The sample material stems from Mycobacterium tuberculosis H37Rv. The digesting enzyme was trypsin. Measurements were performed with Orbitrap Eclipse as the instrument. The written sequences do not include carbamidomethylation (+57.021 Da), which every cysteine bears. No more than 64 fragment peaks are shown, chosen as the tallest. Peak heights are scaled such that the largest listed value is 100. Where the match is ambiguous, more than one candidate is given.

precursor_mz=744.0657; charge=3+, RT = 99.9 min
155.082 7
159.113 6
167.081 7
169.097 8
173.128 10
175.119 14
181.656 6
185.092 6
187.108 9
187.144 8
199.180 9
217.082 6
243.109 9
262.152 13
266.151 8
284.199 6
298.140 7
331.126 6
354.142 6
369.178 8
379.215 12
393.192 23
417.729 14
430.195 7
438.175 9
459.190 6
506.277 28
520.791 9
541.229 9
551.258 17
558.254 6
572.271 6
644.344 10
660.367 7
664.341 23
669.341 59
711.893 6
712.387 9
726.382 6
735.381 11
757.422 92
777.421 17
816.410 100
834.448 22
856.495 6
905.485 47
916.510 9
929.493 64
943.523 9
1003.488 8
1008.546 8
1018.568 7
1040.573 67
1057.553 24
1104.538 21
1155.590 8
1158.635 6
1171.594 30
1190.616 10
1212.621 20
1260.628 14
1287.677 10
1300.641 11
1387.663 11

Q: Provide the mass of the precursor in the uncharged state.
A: 2229.175 Da [(m/z − 1.00728) × 3].

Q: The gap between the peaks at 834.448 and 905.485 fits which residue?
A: With a residue mass of 71.037, alanine (A) matches the gap of 71.037.

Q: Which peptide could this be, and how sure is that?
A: NHDAILLGAIGDPSVPSGVLER
Assignment confidence: 99%

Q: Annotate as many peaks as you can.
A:
* 167.081 = int. PS-18
* 175.119 = y1
* 185.092 = int. PS
* 284.199 = int. LLG
* 379.215 = y7(2+)
* 417.729 = b8(2+)
* 438.175 = b4
* 520.791 = y10(2+)
* 551.258 = b5
* 644.344 = b13(2+)
* 660.367 = y6
* 664.341 = b6
* 757.422 = y7
* 777.421 = b7
* 834.448 = b8
* 856.495 = y8
* 905.485 = b9
* 943.523 = y9
* 1018.568 = b10
* 1040.573 = y10
* 1155.590 = y11
* 1190.616 = b12
* 1212.621 = y12
* 1287.677 = b13
Probably co-isolated: VSENQLFYLMSR [z=2] - b2 187.108, y2 262.152, y3 393.192, b4 430.195, y4 506.277, b5 558.254, y5 669.341, y6 816.410, y7 929.493, y8 1057.553, y9 1171.594, y10 1300.641, y11 1387.663